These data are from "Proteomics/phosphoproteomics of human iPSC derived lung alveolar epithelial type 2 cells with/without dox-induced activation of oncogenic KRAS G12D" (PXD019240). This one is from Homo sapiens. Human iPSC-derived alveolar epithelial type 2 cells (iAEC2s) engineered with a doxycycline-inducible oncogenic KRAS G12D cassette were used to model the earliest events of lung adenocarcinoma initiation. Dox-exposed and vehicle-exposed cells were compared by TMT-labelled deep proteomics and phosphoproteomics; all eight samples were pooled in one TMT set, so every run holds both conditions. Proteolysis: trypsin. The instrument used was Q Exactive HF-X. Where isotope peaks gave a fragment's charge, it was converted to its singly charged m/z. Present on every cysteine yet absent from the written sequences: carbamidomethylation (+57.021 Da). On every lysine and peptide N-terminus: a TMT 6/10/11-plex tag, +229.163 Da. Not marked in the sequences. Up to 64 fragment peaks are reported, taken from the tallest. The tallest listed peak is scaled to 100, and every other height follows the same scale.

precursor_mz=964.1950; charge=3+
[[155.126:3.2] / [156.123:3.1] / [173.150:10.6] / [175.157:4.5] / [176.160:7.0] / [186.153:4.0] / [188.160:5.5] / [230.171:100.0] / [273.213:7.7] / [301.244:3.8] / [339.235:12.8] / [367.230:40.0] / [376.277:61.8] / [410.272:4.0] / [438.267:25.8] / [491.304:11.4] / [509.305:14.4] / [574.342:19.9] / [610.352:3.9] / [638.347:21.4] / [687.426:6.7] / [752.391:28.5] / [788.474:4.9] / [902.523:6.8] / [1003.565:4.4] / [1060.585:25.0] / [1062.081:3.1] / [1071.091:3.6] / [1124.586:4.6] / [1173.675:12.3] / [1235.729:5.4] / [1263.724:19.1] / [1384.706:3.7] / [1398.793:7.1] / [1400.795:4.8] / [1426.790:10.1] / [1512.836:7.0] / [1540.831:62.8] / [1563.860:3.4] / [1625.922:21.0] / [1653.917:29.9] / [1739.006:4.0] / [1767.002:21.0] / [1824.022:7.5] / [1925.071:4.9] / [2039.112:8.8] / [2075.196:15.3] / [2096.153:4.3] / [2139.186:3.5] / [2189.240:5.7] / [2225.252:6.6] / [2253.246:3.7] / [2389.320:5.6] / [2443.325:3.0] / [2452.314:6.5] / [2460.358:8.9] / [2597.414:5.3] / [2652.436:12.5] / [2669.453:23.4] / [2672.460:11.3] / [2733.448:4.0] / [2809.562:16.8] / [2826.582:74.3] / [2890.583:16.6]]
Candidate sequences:
1. HAAENPGKYNILGTNTIM(+15.99)DK	0.99
PTMs: oxidation on M18 | Elemental formula: C118[13C]12H211N30[15N]3O38S | Calculated monoisotopic mass: 2889.5627 Da | Matched intensity: 76% | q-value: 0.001 | Organism: Homo sapiens | Residues whose order the peaks leave open: P6-K8, T16-I17
Assigned peaks: intact tag (230.17) | a1 (339.24) | b1 (367.23) | y1 (376.28) | a2 (410.27) | b2 (438.27) | y2 (491.30) | b3 (509.31) | y3-CH4SO (574.34) | a4 (610.35) | b4 (638.35) | y4-CH4SO (687.43) | b5 (752.39) | y5-CH4SO (788.47) | y6-CH4SO (902.52) | y7-CH4SO (1003.57) | y8-CH4SO (1060.59) | y8 (1124.59) | y9-CH4SO (1173.68) | a8 (1235.73) | b8 (1263.72) | a9 (1398.79) | y11-CH4SO (1400.80) | b9 (1426.79) | a10 (1512.84) | b10 (1540.83) | y12-CH4SO (1563.86) | a11 (1625.92) | b11 (1653.92) | a12 (1739.01) | b12 (1767.00) | b13 (1824.02) | b14 (1925.07) | b15 (2039.11) | y15-CH4SO (2075.20) | y15 (2139.19) | y16-CH4SO (2189.24) | a17 (2225.25) | b17 (2253.25) | y18-CH4SO (2389.32) | y19-CH4SO (2460.36) | precursor (2890.58)